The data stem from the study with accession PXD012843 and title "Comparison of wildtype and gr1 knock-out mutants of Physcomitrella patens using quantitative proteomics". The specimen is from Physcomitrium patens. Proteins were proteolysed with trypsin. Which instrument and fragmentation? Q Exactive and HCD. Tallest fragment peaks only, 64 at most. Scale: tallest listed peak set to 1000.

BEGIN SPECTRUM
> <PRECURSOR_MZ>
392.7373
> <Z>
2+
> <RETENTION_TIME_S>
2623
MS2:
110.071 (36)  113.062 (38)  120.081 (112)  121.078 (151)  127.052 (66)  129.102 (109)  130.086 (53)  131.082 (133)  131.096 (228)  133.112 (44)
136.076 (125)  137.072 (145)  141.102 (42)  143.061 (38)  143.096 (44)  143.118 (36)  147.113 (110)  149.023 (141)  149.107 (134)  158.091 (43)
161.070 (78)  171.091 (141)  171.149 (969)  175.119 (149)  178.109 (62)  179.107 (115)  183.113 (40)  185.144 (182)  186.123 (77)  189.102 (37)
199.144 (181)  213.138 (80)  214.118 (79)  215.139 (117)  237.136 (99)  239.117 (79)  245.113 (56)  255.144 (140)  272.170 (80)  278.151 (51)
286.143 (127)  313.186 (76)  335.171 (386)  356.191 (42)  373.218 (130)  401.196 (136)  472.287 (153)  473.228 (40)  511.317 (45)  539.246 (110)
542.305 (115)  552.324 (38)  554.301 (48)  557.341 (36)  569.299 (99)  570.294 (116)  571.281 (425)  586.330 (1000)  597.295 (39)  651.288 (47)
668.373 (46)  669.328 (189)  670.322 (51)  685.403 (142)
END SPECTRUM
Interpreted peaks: 175.119 (y(1)) | 272.170 (y(2)) | 373.218 (y(3)) | 472.287 (y(4)) | 586.330 (y(5)) | 685.403 (y(6)) | 199.144 (b(2)) | 313.186 (b(3)) | 158.091 (y(1)-NH3) | 255.144 (y(2)-NH3) | 356.191 (y(3)-NH3) | 569.299 (y(5)-NH3) | 668.373 (y(6)-NH3) | 171.149 (a(2))
Assignment: VVNVTPR (99%)
Matched intensity: 39% | Bond coverage: 6 of 6 | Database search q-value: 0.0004 | Measured neutral mass: 783.460 Da | Order not shown by the fragments: none